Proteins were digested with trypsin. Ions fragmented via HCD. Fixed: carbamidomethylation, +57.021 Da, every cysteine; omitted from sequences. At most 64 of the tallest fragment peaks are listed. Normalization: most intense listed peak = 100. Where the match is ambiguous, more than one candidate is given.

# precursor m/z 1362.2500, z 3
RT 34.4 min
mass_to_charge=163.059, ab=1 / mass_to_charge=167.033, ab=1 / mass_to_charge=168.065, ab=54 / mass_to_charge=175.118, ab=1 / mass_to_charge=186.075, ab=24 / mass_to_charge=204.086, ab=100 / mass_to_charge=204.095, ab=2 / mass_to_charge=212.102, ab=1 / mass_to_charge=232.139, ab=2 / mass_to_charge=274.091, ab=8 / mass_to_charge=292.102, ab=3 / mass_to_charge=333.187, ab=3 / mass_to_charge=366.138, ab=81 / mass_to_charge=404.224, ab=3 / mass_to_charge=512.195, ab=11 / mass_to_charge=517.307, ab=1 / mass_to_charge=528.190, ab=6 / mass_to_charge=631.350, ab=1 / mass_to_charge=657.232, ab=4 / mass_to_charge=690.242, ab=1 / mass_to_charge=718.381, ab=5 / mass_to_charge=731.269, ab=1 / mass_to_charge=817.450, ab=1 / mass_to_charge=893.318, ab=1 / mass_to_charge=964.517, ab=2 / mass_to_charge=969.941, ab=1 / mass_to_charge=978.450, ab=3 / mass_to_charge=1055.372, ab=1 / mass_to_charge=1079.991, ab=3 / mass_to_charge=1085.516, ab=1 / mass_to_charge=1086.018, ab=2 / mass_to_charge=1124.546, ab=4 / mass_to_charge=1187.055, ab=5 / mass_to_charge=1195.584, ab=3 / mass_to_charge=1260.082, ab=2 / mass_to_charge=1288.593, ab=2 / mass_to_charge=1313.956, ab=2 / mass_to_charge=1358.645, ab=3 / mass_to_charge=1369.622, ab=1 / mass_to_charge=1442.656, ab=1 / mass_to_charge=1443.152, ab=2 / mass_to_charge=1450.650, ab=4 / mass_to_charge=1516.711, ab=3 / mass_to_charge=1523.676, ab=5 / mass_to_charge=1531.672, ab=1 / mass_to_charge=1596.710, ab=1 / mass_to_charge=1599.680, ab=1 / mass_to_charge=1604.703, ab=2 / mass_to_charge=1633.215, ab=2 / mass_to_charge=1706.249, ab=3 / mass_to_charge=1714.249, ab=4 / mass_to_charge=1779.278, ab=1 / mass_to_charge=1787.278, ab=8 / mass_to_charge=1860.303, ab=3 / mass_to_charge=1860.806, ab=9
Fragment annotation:
204.086	HexNAc oxonium
366.138	HexHexNAc oxonium
168.065	HexNAc-2H2O oxonium
186.075	HexNAc-H2O oxonium
512.195	HexHexNAcFuc oxonium
528.190	Hex2HexNAc oxonium
1187.055	Y1++
718.381	y7
1450.650	Y4++
1124.546	y10
1195.584	y11
1358.645	y12
978.450	y18++
333.187	y3
404.224	y4
1516.711	y14
232.139	y2
1086.018	Y0++ iso1
1260.082	Y1+Fuc++
964.517	y9
1288.593	Y2++
817.450	y8
1531.672	Y5++
1085.516	Y0++
631.350	y6
212.102	int. PN
175.118	y1
1369.622	Y3++
969.941	y18-NH3++
517.307	y5
1442.656	y13-NH3
Candidates: {"ITPNNNGTYACFVSNLATGR plus an N-glycan near 1915 Da; its composition is open": "90%"}
Observed mass: 4083.728 Da